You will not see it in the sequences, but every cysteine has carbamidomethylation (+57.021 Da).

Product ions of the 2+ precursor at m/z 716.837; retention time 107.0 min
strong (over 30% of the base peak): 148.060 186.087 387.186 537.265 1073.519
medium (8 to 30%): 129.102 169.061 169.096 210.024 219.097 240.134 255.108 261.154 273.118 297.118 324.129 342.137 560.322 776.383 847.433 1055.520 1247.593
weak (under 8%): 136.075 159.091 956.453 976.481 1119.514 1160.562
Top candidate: ANSSPEASEWLNK (99%)
Elemental formula: C61H93N17O23
Backbone bonds with an ion: 8 of 12
Organism: Pseudomonas putida
Labelled peaks: {"y2": 261.154, "y4": 560.322, "y6": 776.383, "y7": 847.433, "y8": 976.481, "y9": 1073.519, "y9^2+": 537.265, "y10": 1160.562, "y11": 1247.593, "b2": 186.087, "b3": 273.118, "y1-H2O": 129.102, "y9-H2O": 1055.520, "b2-NH3": 169.061, "b3-H2O": 255.108, "b4-H2O": 342.137, "W immonium": 159.091}

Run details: The biological source of the sample is Pseudomonas putida KT2440. The sample: strain: PaW85 (KT2440 isogenic); material: whole cells; genotype: rluA deletion; medium: M9 glucose + casamino acids; time: mid-log phase. Cleaved with trypsin. Analysis was carried out on LTQ Orbitrap XL.